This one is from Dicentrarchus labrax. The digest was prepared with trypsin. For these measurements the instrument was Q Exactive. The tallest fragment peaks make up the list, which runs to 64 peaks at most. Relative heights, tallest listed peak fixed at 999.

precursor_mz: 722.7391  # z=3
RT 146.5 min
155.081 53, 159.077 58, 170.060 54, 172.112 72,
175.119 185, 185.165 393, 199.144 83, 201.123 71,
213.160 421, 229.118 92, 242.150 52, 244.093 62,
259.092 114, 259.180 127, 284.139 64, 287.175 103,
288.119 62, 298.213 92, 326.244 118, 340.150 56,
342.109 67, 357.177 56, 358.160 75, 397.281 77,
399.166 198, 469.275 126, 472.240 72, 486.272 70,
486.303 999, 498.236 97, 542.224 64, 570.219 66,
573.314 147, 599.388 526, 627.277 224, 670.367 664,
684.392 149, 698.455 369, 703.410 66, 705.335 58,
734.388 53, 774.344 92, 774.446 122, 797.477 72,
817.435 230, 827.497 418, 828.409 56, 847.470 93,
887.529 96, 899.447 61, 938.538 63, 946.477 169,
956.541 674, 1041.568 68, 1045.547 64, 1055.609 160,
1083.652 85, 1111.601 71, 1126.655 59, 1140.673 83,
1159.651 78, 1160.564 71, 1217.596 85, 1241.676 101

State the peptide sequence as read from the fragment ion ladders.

With m/z 722.7391 and charge 3+, the precursor has a neutral mass of 2165.195 Da.

In the y series, reading runs from the C-terminus and begins at water plus a proton (19.018):
y1 175.119: +156.101 = R
y? 486.303: +311.184 = an unresolved gap
y? 599.388: +113.085 = L/I
y? 698.455: +99.067 = V
y? 827.497: +129.042 = E
y? 956.541: +129.044 = E
y? 1055.609: +99.068 = V
y? 1126.655: +71.046 = A
y? 1241.676: +115.021 = D
Last y ion to MH+: 924.53 = an unresolved gap

For the b series, read from the N-terminus and start from a proton (1.007):
b2 213.160: +212.153 = possibly L/I + V (order not shown)
b3 326.244: +113.084 = L/I
b4 397.281: +71.037 = A
b? 684.392: +287.111 = possibly T + W (order not shown)
b? 797.477: +113.085 = L/I
b? 1111.601: +314.124 = possibly Q + W (order not shown)

From b 797.477, y 1241.676 and the neutral mass: 128.06 = Q

These steps get as far as <gap 212.153>LA<gap 287.111>LQDAVEEVL<gap 311.184>R, leaving the gaps open. Leu and Ile weigh the same, so both are written L.

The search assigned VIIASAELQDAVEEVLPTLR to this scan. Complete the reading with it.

VI accounts for the 212.153 gap (calc. 212.152).
SAE accounts for the 287.111 gap (calc. 287.112).
PTL accounts for the 311.184 gap (calc. 311.185).
The whole peptide comes to 2165.194 Da, against 2165.195 measured.

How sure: secure
Ions assigned: internal AS at 159.077 | y1 at 175.119 | a2 at 185.165 | internal VE-CO at 201.123 | b2 at 213.160 | internal VE at 229.118 | internal LQ at 242.150 | internal QD at 244.093 | internal EE at 259.092 | internal SAE at 288.119 | internal IIA at 298.213 | b3 at 326.244 | internal VEE-H2O at 340.150 | internal LQD at 357.177 | internal VEE at 358.160 | b4 at 397.281 | y4-NH3 at 469.275 | y4 at 486.303 | y5 at 599.388 | b7 at 684.392 | y6 at 698.455 | b8 at 797.477 | y7 at 827.497 | y8-H2O at 938.538 | y8 at 956.541 | y9 at 1055.609 | b11 at 1111.601 | y10 at 1126.655 | y11 at 1241.676